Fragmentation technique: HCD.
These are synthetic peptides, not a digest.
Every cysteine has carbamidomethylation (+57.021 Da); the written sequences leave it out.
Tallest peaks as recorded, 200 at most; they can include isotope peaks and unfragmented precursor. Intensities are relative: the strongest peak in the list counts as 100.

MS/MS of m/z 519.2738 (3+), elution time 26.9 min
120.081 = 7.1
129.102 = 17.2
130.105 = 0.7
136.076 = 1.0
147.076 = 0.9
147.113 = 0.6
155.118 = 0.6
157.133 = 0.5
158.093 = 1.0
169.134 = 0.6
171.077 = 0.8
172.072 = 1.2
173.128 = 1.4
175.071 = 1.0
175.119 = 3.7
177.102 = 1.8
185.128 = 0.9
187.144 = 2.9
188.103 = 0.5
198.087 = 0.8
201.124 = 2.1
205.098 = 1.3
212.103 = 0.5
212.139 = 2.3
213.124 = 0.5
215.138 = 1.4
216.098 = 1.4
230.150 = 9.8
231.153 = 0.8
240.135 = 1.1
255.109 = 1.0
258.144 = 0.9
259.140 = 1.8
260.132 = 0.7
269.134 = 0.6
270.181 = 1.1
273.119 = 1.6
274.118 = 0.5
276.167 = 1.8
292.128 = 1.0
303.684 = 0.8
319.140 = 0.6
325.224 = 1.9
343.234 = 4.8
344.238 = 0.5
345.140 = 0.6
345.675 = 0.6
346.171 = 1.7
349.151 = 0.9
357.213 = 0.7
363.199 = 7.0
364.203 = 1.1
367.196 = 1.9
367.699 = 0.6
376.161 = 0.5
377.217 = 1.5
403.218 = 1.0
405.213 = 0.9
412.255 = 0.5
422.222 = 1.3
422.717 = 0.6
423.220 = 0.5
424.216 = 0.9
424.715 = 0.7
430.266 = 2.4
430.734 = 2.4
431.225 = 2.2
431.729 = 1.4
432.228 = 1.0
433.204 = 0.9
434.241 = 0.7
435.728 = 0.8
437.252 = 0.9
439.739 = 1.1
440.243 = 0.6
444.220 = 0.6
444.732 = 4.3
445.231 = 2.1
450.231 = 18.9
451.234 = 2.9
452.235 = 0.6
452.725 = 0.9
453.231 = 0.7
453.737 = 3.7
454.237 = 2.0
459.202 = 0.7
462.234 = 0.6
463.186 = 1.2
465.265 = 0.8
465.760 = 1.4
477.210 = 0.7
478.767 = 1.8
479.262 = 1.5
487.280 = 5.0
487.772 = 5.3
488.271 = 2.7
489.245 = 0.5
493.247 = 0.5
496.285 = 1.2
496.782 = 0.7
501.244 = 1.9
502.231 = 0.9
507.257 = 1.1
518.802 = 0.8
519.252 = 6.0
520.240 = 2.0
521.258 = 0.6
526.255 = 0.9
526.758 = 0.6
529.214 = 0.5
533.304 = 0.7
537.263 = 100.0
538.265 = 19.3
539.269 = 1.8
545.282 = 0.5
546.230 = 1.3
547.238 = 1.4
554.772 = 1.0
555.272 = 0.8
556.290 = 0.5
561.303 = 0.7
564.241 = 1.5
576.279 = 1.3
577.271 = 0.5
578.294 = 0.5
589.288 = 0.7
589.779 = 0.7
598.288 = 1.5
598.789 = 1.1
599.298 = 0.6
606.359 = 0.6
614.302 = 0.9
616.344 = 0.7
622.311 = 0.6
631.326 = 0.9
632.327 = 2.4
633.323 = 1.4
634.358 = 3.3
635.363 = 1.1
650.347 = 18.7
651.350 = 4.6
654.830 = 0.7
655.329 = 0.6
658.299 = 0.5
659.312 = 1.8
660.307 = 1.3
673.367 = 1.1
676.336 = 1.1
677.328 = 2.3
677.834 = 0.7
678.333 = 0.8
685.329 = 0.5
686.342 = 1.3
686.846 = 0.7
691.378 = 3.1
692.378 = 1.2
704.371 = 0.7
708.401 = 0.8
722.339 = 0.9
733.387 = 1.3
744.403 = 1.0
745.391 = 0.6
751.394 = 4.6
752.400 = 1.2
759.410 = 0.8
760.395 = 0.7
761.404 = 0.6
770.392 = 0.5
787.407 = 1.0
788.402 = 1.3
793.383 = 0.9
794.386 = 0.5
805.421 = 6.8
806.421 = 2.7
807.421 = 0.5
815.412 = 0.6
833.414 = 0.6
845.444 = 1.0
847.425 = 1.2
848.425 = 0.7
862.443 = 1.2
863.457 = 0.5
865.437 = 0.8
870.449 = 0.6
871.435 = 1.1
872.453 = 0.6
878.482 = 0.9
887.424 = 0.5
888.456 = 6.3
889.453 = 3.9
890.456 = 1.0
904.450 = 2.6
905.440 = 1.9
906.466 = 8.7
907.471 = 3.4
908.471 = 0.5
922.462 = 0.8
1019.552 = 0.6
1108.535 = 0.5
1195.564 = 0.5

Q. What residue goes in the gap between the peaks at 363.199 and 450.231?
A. The spacing comes out at 87.032. That corresponds to serine (S), residue mass 87.032.

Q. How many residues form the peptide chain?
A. Residue count: 15.

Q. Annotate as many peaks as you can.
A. 175.119: y1, 276.167: y2, 363.199: y3, 450.231: y4, 537.263: y5, 269.134: y5++, 650.347: y6, 751.394: y7, 865.437: y8, 922.462: y9, 230.150: b2, 343.234: b3, 430.266: b4, 634.358: b6, 691.378: b7, 805.421: b8, 403.218: b8++, 906.466: b9, 453.737: b9++, 1019.552: b10, 158.093: y1-NH3, 259.140: y2-NH3, 346.171: y3-NH3, 433.204: y4-NH3, 260.132: y5-H2O++, 733.387: y7-H2O, 367.196: y7-H2O++, 847.425: y8-H2O, 424.216: y8-H2O++, 904.450: y9-H2O, 905.440: y9-NH3, 452.725: y9-H2O++, 1108.535: y11-H2O, 554.772: y11-H2O++, 1195.564: y12-H2O, 598.288: y12-H2O++, 654.830: y13-H2O++, 212.139: b2-H2O, 213.124: b2-NH3, 325.224: b3-H2O, 412.255: b4-H2O, 616.344: b6-H2O, 673.367: b7-H2O, 787.407: b8-H2O, 888.456: b9-H2O, 444.732: b9-H2O++, 545.282: b11-NH3++, 606.359: a6, 147.076: int(SS-CO), 172.072: int(GN), 173.128: int(IS-CO), 175.071: int(SS), 177.102: int(GF-CO), 187.144: int(TL-CO), 188.103: int(NT-CO), 198.087: int(NT-H2O), 201.124: int(IS), 205.098: int(GF), 215.138: int(TL), 216.098: int(NT), 240.135: int(ISG-H2O), 255.109: int(GNT-H2O), 258.144: int(ISG), 273.119: int(GNT), 274.118: int(SGF-H2O), 292.128: int(SGF), 319.140: int(FGN), 349.151: int(SGFG), 376.161: int(GFGN), 405.213: int(ISGF), 120.081: imm F, 231.153: b2 M+1, 344.238: b3 M+1, 364.203: y3 M+1, 367.699: y7-H2O++ M+1, 424.715: y8-H2O++ M+1, 445.231: b9-H2O++ M+1, 451.234: y4 M+1, 452.235: y4 M+2, 454.237: b9++ M+1, 538.265: y5 M+1, 539.269: y5 M+2, 555.272: y11-H2O++ M+1, 598.789: y12-H2O++ M+1, 635.363: b6 M+1, 651.350: y6 M+1, 655.329: y13-H2O++ M+1, 692.378: b7 M+1, 752.400: y7 M+1, 806.421: b8 M+1, 807.421: b8 M+2, 848.425: y8-H2O M+1, 889.453: b9-H2O M+1, 890.456: b9-H2O M+2, 907.471: b9 M+1, 908.471: b9 M+2

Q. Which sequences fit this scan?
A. TKISGFGNTLSSSTR
Confidence in the match: near certain

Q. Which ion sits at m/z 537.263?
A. For m/z 537.263, the assignment is y5: the last 5 residues (SSSTR), charge 1+.

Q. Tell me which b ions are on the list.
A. b2, b3, b4, b6, b7, b8, b9 and b10.